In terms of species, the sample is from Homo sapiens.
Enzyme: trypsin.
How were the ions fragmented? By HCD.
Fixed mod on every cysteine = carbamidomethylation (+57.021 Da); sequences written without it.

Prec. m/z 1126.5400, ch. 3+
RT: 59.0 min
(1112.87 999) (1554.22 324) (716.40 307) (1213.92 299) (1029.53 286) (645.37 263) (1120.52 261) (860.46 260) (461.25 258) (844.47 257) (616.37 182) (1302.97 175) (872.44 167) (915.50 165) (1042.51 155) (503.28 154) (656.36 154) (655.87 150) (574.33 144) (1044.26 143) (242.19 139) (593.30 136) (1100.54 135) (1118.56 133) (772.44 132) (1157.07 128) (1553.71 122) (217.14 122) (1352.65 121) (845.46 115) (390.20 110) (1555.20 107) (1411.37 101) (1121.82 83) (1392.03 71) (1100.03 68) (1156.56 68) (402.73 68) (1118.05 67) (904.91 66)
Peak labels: y4 = 461.25 | y5 = 574.33 | y6 = 645.37 | y7 = 716.40 | y8 = 844.47 | y9 = 915.50 | y10 = 1029.53 | y13++ = 655.87 | y20++ = 1042.51 | y21++ = 1100.03 | y22++ = 1156.56 | p-H2O+++ = 1120.52 | y13++ isotope = 656.36 | y21++ isotope = 1100.54 | y22++ isotope = 1157.07
Leading candidate: (+42.01)-IYCVACQELDSDVDKDNPALNAQAALSQAR
Chance of being right: 90%
Also possible: n/a
Modifications: acetylation on the N-terminus
From protein: Protein ZNRD2 (ZNRD2, O60232)
Residues: 68-97
Organism: Homo sapiens
Precursor neutral mass: 3376.598 Da